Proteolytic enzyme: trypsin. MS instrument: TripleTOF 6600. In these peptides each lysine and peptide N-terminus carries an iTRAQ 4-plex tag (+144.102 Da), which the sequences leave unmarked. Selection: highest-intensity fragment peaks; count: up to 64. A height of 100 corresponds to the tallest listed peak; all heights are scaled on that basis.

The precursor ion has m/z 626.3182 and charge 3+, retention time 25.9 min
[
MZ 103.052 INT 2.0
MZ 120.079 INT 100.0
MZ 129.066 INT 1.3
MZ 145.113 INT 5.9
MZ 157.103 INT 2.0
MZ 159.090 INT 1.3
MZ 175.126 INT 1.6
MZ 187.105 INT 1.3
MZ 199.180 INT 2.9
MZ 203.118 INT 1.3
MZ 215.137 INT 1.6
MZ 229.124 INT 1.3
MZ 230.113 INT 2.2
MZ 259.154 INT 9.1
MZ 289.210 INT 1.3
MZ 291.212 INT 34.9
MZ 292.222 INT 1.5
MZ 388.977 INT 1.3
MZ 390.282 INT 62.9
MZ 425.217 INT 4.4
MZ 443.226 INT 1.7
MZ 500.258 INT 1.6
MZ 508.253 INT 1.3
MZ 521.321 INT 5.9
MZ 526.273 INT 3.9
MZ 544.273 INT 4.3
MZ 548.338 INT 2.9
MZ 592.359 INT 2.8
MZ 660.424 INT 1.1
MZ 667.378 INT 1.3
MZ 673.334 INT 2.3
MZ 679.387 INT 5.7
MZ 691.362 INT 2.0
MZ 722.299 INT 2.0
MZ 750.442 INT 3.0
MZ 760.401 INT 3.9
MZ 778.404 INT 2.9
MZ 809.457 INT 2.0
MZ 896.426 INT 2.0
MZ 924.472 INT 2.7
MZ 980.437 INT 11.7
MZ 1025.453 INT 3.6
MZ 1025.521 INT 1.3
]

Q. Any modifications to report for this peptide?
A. No, nothing to report.

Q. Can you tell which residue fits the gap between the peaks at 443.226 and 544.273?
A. The distance between the peaks is 101.047, which fits the residue mass of threonine (T), 101.048.

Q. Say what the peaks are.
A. 291.212 y1, 390.282 y2, 521.321 y3, 592.359 y4, 679.387 y5, 750.442 y6, 259.154 b1, 443.226 b3, 544.273 b4, 691.362 b5, 778.404 b6, 980.437 b8, 425.217 b3-H2O, 526.273 b4-H2O, 673.334 b5-H2O, 760.401 b6-H2O, 230.113 int. ASA, 120.079 Imm-F

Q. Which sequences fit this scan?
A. NPSTFSSDFASAMVK
Conf.: secure

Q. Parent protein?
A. Peroxidase (COLO4_27523, A0A1R3HQZ1), residues 296 to 310.

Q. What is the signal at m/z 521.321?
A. m/z 521.321 is assigned as y3, that is, the last 3 residues (MVK), charge 1+.